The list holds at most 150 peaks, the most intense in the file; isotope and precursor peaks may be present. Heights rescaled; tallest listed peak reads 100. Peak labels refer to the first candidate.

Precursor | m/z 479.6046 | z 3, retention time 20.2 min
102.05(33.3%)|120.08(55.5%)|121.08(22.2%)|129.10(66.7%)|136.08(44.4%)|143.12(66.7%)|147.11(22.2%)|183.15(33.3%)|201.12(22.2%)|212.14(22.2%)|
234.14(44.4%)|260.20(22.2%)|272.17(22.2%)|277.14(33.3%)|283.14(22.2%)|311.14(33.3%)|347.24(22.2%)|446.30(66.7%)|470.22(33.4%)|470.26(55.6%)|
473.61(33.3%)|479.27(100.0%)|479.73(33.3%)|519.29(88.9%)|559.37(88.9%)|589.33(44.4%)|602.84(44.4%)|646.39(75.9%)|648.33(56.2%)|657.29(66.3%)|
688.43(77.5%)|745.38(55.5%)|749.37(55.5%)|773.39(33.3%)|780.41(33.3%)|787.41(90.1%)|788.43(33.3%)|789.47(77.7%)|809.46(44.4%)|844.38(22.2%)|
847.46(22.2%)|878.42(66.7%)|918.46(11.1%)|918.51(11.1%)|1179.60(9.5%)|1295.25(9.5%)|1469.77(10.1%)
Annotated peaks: 147.11 y1 +K, 234.14 y2 +S, 446.30 y4 +VL, 559.37 y5 +L, 688.43 y6 +E, 789.47 y7 +T, 918.51 y8 +E, 519.29 b4, 648.33 b5 +E, 749.37 b6 +T, 878.42 b7 +E, 129.10 y1-H2O, 136.08 imm. Y
Interpretation: KYNLETELVLSK [near certain, 99%]
PTMs: none | Elemental formula: C65H109N15O21 | Bond coverage: 7 of 11 | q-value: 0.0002

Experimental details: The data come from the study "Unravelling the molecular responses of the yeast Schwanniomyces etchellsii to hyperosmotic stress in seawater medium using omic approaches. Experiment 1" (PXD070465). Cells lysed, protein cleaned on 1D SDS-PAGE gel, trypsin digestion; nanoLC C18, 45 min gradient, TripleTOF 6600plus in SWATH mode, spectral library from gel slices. Recorded for this sample: organism: Schwanniomyces etchellsii; strain: CECT 11406; material: yeast cells. Digestion of the proteins employed trypsin. MS used: TripleTOF 6600+.